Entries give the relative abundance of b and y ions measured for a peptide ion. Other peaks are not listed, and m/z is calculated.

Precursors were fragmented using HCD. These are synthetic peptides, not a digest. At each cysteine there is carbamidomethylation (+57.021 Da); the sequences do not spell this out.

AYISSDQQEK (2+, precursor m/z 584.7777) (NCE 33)
peak 147.113 / 30 y1
peak 235.108 / 659 b2
peak 276.155 / 30 y2
peak 348.192 / 70 b3
peak 404.214 / 50 y3
peak 467.727 / 30 y8^2+
peak 532.273 / 80 y4
peak 647.299 / 80 y5
peak 734.332 / 270 y6
peak 821.364 / 999 y7
peak 934.448 / 450 y8

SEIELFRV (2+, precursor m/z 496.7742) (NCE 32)
peak 118.086 / 20 y1
peak 217.082 / 759 b2
peak 274.187 / 50 y2
peak 330.166 / 60 b3
peak 421.256 / 210 y3
peak 459.209 / 40 b4
peak 534.340 / 599 y4
peak 663.382 / 999 y5
peak 776.466 / 879 y6

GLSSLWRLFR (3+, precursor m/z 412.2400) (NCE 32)
peak 171.113 / 150 b2
peak 175.119 / 130 y1
peak 296.190 / 10 y4^2+
peak 322.187 / 30 y2
peak 389.230 / 40 y5^2+
peak 435.271 / 50 y3
peak 445.772 / 50 y6^2+
peak 489.288 / 140 y7^2+
peak 532.804 / 999 y8^2+

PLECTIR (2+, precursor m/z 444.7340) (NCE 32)
peak 175.119 / 150 y1
peak 211.144 / 190 b2
peak 288.203 / 30 y2
peak 340.187 / 50 b3
peak 389.251 / 50 y3
peak 549.281 / 310 y4
peak 678.324 / 999 y5
peak 791.408 / 849 y6

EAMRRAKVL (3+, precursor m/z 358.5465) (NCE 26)
peak 132.102 / 430 y1
peak 201.087 / 10 b2
peak 231.170 / 30 y2
peak 293.705 / 20 y5^2+
peak 322.668 / 20 b5^2+
peak 358.187 / 50 b6^2+
peak 422.235 / 999 b7^2+
peak 437.276 / 50 y7^2+
peak 471.769 / 849 b8^2+
peak 472.795 / 160 y8^2+

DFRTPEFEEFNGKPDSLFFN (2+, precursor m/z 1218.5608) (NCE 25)
peak 280.129 / 59 y2
peak 419.204 / 137 b3
peak 427.198 / 59 y3
peak 520.251 / 176 b4
peak 540.282 / 20 y4
peak 627.314 / 98 y5
peak 746.347 / 118 b6
peak 839.393 / 881 y7
peak 847.894 / 59 b14^2+
peak 893.415 / 78 b7
peak 905.408 / 274 b15^2+
peak 948.924 / 39 b16^2+
peak 967.488 / 59 y8
peak 1005.466 / 196 b17^2+
peak 1022.458 / 137 b8
peak 1024.510 / 78 y9
peak 1079.000 / 294 b18^2+
peak 1087.513 / 39 y18^2+
peak 1138.553 / 137 y10
peak 1151.500 / 118 b9
peak 1152.534 / 725 b19^2+
peak 1161.047 / 999 y19^2+
peak 1285.621 / 39 y11
peak 1298.569 / 78 b10
peak 1412.612 / 59 b11
peak 1597.728 / 39 b13

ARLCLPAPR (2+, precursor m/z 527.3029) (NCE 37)
peak 175.119 / 410 y1
peak 220.634 / 20 y4^2+
peak 228.146 / 190 b2
peak 251.134 / 40 b4^2+
peak 272.172 / 210 y2
peak 307.676 / 60 b5^2+
peak 341.230 / 90 b3
peak 343.209 / 60 y3
peak 356.202 / 100 b6^2+
peak 440.262 / 999 y4
peak 491.784 / 80 y8^2+
peak 501.260 / 170 b4
peak 553.346 / 330 y5
peak 614.344 / 529 b5
peak 711.397 / 60 b6
peak 713.376 / 559 y6
peak 782.434 / 769 b7
peak 826.460 / 729 y7
peak 879.487 / 90 b8

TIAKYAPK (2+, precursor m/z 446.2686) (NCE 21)
peak 147.113 / 40 y1
peak 215.139 / 400 b2
peak 244.166 / 110 y2
peak 286.176 / 50 b3
peak 315.203 / 30 y3
peak 339.203 / 130 y6^2+
peak 373.216 / 10 b7^2+
peak 395.745 / 100 y7^2+
peak 414.271 / 10 b4
peak 478.266 / 80 y4
peak 577.334 / 10 b5
peak 606.361 / 90 y5
peak 648.372 / 90 b6
peak 677.398 / 999 y6
peak 745.424 / 30 b7
peak 790.482 / 20 y7

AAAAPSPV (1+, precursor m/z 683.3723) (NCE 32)
peak 143.081 / 40 b2
peak 214.119 / 280 b3
peak 215.139 / 999 y2
peak 285.156 / 140 b4
peak 302.171 / 100 y3
peak 382.208 / 30 b5
peak 399.224 / 380 y4
peak 469.241 / 40 b6
peak 470.261 / 60 y5

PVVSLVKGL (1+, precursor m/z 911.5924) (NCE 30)
peak 197.128 / 480 b2
peak 296.197 / 679 b3
peak 317.218 / 450 y3
peak 383.229 / 649 b4
peak 416.287 / 200 y4
peak 496.313 / 999 b5
peak 529.371 / 60 y5
peak 595.381 / 689 b6
peak 616.403 / 220 y6
peak 715.471 / 90 y7
peak 723.476 / 230 b7
peak 780.498 / 290 b8

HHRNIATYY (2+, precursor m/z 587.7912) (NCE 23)
peak 182.081 / 140 y1
peak 275.125 / 110 b2
peak 345.145 / 360 y2
peak 365.199 / 140 b6^2+
peak 415.723 / 709 b7^2+
peak 446.192 / 70 y3
peak 497.254 / 999 b8^2+
peak 519.262 / 519 y8^2+
peak 658.353 / 140 b5
peak 729.390 / 200 b6
peak 830.438 / 240 b7
peak 900.457 / 270 y7
peak 993.501 / 70 b8
peak 1037.516 / 300 y8

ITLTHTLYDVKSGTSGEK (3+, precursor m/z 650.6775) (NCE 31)
peak 147.113 / 180 y1
peak 215.139 / 509 b2
peak 333.177 / 50 y3
peak 334.192 / 20 b6^2+
peak 397.206 / 240 y8^2+
peak 420.209 / 70 y4
peak 429.271 / 20 b4
peak 446.740 / 549 y9^2+
peak 504.254 / 20 y10^2+
peak 521.257 / 50 y5
peak 529.779 / 20 b9^2+
peak 566.330 / 70 b5
peak 578.278 / 200 y6
peak 585.786 / 80 y11^2+
peak 642.328 / 100 y12^2+
peak 665.310 / 999 y7
peak 667.377 / 120 b6
peak 686.877 / 20 b12^2+
peak 692.851 / 240 y13^2+
peak 761.381 / 330 y14^2+
peak 780.461 / 70 b7
peak 793.405 / 280 y8
peak 811.905 / 340 y15^2+
peak 868.447 / 230 y16^2+
peak 892.473 / 150 y9
peak 918.971 / 250 y17^2+
peak 1007.500 / 90 y10
peak 1058.552 / 320 b9
peak 1157.620 / 80 b10
peak 1170.564 / 140 y11
peak 1283.648 / 90 y12
peak 1384.695 / 90 y13